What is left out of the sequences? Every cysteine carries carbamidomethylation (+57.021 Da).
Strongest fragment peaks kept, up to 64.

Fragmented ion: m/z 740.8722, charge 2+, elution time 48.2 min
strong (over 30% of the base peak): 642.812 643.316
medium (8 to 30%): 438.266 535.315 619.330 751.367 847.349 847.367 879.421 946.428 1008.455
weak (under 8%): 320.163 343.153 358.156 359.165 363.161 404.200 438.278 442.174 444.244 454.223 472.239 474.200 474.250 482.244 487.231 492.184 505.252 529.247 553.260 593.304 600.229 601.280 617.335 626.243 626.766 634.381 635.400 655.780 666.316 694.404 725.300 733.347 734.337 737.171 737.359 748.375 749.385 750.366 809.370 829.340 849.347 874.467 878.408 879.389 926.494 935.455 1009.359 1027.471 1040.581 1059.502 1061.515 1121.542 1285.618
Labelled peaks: 847.37 y7, 946.43 y8 +V, 1059.50 y9 +L, 642.81 y11^2 +PQ, 535.32 b5, 634.38 b6 +V, 829.34 y7-H2O, 438.27 int(VPQL), 643.32 y11^2 isotope
Potential peptides:
  PVPQLVPETEDEK (60%)
Observed mass: 1479.730 Da

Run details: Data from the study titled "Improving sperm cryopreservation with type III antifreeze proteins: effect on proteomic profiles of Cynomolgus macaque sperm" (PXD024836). Sample details: organism: Macaca fascicularis; material: sperm. The protein sample was treated with trypsin for digestion. Which instrument? timsTOF Pro.